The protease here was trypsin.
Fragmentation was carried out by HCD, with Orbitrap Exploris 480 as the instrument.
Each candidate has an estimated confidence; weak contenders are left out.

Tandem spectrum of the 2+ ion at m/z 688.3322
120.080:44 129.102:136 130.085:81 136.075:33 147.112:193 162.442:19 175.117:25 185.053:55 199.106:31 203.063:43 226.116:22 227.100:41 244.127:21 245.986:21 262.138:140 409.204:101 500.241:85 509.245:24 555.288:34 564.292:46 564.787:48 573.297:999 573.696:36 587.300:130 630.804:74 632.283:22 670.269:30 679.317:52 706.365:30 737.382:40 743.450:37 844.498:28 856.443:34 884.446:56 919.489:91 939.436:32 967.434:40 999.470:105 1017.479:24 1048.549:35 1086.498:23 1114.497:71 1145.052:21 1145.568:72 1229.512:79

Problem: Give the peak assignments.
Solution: 147.112 y1 +K; 262.138 y2 +D; 409.204 y3 +F; 706.365 y6 +PTV; 919.489 y8 +GR; 1048.549 y9 +E; 1145.568 y10 +P; 573.297 y10++; 630.804 y11++ +D; 670.269 b6; 967.434 b9 +PTV; 1114.497 b10 +F; 1229.512 b11 +D; 129.102 y1-H2O; 130.085 y1-NH3; 244.127 y2-H2O; 564.292 y10-H2O++; 564.787 y10-NH3++; 203.063 a2; 939.436 a9; 679.317 precursor-H2O++; 199.106 int. PT; 227.100 int. PE; 120.080 F immonium

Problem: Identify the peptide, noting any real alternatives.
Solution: DDPEGRPTVFDK [strong, 90%]

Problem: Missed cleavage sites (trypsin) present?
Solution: No missed cleavages.

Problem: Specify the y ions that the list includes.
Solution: y1, y2, y3, y6, y8, y9, y10 and y11.

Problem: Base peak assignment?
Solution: At m/z 573.297: y10++, corresponding to the last 10 residues (PEGRPTVFDK), charge 2+.